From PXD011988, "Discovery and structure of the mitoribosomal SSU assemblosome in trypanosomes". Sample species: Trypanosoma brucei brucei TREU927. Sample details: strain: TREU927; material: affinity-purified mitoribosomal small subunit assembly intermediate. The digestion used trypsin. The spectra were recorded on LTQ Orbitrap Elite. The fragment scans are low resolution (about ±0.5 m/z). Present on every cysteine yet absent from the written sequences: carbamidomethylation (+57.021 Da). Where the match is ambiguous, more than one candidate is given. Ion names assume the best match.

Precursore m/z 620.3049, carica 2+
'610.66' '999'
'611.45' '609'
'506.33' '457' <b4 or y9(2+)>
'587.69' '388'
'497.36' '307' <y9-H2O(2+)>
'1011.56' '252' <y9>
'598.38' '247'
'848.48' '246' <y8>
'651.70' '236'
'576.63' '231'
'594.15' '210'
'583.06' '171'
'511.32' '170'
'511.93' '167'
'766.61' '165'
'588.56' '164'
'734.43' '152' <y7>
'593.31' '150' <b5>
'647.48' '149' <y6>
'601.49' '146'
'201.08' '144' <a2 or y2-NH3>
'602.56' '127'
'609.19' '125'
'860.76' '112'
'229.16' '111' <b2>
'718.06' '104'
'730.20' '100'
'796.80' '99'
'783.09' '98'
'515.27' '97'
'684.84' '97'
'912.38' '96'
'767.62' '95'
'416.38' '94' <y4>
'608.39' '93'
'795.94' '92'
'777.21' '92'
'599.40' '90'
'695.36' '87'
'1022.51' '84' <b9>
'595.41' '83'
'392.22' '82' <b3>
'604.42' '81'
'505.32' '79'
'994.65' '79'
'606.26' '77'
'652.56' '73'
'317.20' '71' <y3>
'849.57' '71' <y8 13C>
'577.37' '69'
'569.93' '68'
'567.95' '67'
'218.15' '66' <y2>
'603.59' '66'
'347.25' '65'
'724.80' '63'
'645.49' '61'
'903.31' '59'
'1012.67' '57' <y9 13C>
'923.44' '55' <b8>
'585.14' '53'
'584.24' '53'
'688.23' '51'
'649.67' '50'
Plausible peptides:
#1 DIYNSACVVAK | almost certain
PTMs: only the fixed ones | Precursor error: -1.0 ppm | Cleavages seen: 7 of 10 | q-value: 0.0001 | Protein's organism: Trypanosoma brucei